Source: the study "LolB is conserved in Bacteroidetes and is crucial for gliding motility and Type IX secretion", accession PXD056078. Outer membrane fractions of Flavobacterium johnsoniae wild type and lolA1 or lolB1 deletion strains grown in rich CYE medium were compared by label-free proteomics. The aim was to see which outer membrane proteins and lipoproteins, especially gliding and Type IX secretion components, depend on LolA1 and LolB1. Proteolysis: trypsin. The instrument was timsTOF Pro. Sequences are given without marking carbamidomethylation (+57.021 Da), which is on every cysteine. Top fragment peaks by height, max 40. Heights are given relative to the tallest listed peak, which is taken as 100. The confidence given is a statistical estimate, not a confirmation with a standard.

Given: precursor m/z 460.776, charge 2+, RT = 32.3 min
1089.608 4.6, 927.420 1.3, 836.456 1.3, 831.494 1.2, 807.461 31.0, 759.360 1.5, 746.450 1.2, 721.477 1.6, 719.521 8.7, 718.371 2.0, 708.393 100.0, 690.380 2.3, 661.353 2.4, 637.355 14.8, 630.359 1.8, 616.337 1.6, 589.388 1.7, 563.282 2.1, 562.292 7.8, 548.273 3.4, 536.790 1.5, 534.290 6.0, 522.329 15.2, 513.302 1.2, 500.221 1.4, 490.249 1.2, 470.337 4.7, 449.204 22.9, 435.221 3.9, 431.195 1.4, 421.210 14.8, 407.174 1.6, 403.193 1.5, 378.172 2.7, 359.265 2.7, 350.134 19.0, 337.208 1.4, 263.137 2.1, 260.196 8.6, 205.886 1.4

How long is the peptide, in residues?
Residue count: 8.

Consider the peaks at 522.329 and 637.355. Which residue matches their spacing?
Measured gap 115.026 versus residue mass 115.027: a match to aspartate (D).

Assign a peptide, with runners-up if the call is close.
LVADYVLK
Chance of being right: 99%

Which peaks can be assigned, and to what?
mz,ion
260.20,y2
359.27,y3
522.33,y4
637.36,y5
708.39,y6
807.46,y7
562.29,b5
661.35,b6
690.38,y6-H2O
534.29,a5
263.14,internal YV
350.13,internal ADY
449.20,internal VADY

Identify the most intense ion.
The ion y6 accounts for m/z 708.393: the last 6 residues (ADYVLK), charge 1+.

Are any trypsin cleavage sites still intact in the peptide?
No.